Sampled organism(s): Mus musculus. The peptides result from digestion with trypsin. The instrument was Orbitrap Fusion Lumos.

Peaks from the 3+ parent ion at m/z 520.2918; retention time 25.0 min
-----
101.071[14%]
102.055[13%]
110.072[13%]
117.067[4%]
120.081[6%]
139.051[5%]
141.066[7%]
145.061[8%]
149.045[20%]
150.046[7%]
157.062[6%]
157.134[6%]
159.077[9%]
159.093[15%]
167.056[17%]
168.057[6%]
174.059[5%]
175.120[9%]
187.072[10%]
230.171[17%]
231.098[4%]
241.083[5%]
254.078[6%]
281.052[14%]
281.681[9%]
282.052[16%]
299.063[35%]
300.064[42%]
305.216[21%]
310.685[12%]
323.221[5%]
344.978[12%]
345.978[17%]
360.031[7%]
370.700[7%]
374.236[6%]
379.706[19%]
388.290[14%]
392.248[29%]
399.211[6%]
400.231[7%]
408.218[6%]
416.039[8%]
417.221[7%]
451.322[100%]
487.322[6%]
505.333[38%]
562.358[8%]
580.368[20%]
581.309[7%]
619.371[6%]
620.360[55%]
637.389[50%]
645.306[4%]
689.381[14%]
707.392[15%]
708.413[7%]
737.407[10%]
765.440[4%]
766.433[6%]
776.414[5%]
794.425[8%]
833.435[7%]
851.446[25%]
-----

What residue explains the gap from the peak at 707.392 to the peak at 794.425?
Observed difference: 87.033. Matching residue: serine (S). Residue mass: 87.032.

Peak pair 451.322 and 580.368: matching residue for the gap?
The gap comes to 129.046. The residue that fits is glutamate (E), residue mass 129.043.

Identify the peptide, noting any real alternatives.
[TMTpro]-SLDSSGAGEK[TMTpro]
Estimated confidence: 99%

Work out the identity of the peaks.
y1 (451.322), b3 (620.360), y3 (637.389), b2 (505.333), b1 (392.248), b6 (851.446), whole tag (305.216), y2 (580.368), b4 (707.392), b4-H2O (689.381), imm(E) (102.055), y3-NH3^2+ (310.685), GE internal (187.072), y2-H2O^2+ (281.681), GE-CO internal (159.077), y2-H2O (562.358), SG internal (145.061), b5 (794.425), b6-H2O (833.435), y3-H2O (619.371), b2-H2O (487.322), a5 (766.433), b5-H2O (776.414), SG-CO internal (117.067), y5 (765.440)

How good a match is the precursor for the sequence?
Expected m/z 520.2905; deviation +2.6 ppm.

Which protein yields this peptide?
Bcl-2-like protein 13 (Bcl2l13, P59017), residues 285 to 294.